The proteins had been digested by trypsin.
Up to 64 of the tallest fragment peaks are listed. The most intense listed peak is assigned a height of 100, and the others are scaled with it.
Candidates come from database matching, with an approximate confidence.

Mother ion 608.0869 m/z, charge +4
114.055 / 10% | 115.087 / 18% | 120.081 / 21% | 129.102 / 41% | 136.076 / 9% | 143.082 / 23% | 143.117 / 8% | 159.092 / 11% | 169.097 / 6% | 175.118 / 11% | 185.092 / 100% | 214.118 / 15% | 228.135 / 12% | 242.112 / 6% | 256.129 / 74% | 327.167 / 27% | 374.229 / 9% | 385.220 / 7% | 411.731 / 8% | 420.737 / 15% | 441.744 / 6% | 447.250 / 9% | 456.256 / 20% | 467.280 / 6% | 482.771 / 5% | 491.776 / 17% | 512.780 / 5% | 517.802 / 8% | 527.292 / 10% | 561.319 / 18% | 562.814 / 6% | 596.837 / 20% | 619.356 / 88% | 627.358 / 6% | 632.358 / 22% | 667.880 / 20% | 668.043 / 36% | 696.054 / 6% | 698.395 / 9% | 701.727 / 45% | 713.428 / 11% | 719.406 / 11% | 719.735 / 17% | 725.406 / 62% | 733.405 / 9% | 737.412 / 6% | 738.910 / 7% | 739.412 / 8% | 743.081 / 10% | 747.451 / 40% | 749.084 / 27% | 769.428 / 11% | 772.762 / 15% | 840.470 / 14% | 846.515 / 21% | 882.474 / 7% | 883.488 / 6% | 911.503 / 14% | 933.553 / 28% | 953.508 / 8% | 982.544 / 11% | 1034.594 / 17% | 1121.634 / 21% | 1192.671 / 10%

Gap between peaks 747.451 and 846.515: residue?
They sit 99.064 apart, and that matches valine (V) (residue mass 99.068).

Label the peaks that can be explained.
175.118 = y1 +R | 619.356 = y5 | 747.451 = y6 +K | 374.229 = y6^2 | 846.515 = y7 +V | 933.553 = y8 +S | 467.280 = y8^2 | 1034.594 = y9 +T | 517.802 = y9^2 | 1121.634 = y10 +S | 561.319 = y10^2 | 1192.671 = y11 +A | 596.837 = y11^2 | 632.358 = y12^2 +A | 667.880 = y13^2 +A | 738.910 = y15^2 +AA | 668.043 = y20^3 | 701.727 = y21^3 +T | 725.406 = y22^3 +A | 749.084 = y23^3 +A | 772.762 = y24^3 +A | 114.055 = b1 +(ac)-A | 185.092 = b2 +A | 256.129 = b3 +A | 327.167 = b4 +A | 882.474 = b9 | 441.744 = b9^2 | 953.508 = b10 +A | 512.780 = b11^2 +A | 228.135 = a3 | 115.087 = AA-28 internal | 143.082 = AA internal | 214.118 = AAA internal | 120.081 = imm F | 739.412 = y15^2 isotope

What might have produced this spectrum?
(ac)-AAAATGLRQAAAAAASTSVKPIFSR
Certainty: high, 99%
Runners-up: none found

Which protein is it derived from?
NADH dehydrogenase [ubiquinone] 1 alpha subcomplex subunit 6 (Ndufa6, Q9CQZ5), residues 2 to 26.

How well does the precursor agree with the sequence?
m/z calculated: 608.0869. Resulting error: -0.1 ppm.

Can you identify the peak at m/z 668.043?
Assignment for m/z 668.043: y20^3, i.e. the last 20 residues (GLRQAAAAAASTSVKPIFSR), charge 3+.